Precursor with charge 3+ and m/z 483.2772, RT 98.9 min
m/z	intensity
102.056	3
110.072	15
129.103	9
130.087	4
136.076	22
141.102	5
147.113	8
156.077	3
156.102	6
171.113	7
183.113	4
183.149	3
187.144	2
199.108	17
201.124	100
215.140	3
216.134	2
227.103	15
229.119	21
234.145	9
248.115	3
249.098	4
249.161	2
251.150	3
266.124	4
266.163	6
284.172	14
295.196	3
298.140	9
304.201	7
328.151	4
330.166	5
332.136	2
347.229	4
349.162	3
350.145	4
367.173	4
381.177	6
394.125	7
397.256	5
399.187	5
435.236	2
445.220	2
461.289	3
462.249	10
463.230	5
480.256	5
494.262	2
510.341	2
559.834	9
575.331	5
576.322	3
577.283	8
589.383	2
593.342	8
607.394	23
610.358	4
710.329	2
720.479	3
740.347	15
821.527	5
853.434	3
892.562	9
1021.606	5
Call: DITPEATLPLLHK (confidence 99%)
Modifications: none; Calculated monoisotopic mass: 1446.8082 Da; Bonds covered: 11 of 12; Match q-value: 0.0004; Measured neutral mass: 1446.810 Da
Peak annotations:
m/z 147.113: y1
m/z 284.172: y2
m/z 397.256: y3
m/z 510.341: y4
m/z 607.394: y5
m/z 304.201: y5(2+)
m/z 720.479: y6
m/z 821.527: y7
m/z 892.562: y8
m/z 1021.606: y9
m/z 559.834: y10(2+)
m/z 610.358: y11(2+)
m/z 229.119: b2
m/z 330.166: b3
m/z 129.103: y1-18
m/z 130.087: y1-17
m/z 266.163: y2-18
m/z 201.124: a2
m/z 171.113: int TP-28
m/z 187.144: int IT-28
m/z 199.108: int TP
m/z 215.140: int IT
m/z 227.103: int PE
m/z 251.150: int LH
m/z 298.140: int PEA
m/z 328.151: int TPE
m/z 399.187: int TPEA
m/z 461.289: int PLLH
m/z 102.056: imm(E)
m/z 110.072: imm(H)
Likely interfering peptide: QHTLIIYDDLSK (3+, m/z 482.59): y2 234.145, b2 266.124, y3 347.229, b3 367.173, b4 480.256, y5 577.283, b5 593.342, y6 740.347, y7 853.434

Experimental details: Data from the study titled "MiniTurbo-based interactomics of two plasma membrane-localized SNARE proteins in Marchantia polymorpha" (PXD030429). Material from Marchantia polymorpha was analysed. The protease here was trypsin. Fragmentation: HCD; instrument: Q Exactive.